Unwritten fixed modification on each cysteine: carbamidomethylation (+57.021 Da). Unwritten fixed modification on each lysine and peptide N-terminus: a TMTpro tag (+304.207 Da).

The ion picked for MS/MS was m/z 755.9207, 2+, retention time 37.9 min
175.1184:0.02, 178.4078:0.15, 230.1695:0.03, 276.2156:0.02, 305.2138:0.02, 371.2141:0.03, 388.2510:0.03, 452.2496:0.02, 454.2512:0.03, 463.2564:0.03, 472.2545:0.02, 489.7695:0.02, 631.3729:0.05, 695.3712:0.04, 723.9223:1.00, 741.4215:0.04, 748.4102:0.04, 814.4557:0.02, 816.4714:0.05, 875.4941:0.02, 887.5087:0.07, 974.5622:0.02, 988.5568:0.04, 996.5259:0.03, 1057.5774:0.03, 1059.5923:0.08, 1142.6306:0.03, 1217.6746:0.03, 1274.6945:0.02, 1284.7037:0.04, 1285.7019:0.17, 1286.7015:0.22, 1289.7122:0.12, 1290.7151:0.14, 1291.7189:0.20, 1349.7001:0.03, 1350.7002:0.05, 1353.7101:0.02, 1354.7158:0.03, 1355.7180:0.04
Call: M[Oxidation]ATAPFVQIGR
Chance of being right: 0.80
Interpreted peaks: 723.9223 is parent-CH4SO^2 | 1059.5923 is y10 | 887.5087 is y8 | 816.4714 is y7 | 631.3729 is b4-CH4SO | 988.5568 is y9 | 695.3712 is b4 | 305.2138 is intact tag | 175.1184 is y1 | 875.4941 is b6-CH4SO | 974.5622 is b7-CH4SO | 452.2496 is b1

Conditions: The sample was taken from Homo sapiens. Sample conditions: strain: HCT116; material: cell lysate; extract: soluble fraction after 48-58 °C heat gradient; multiplexed treatments: water control, O-acetyl-ADP-ribose, ADP-ribose, nicotinamide, NAD, AMP (1 mM each). Digestion was done with trypsin. Instrument used: Orbitrap Fusion Lumos. Fragmentation used: HCD.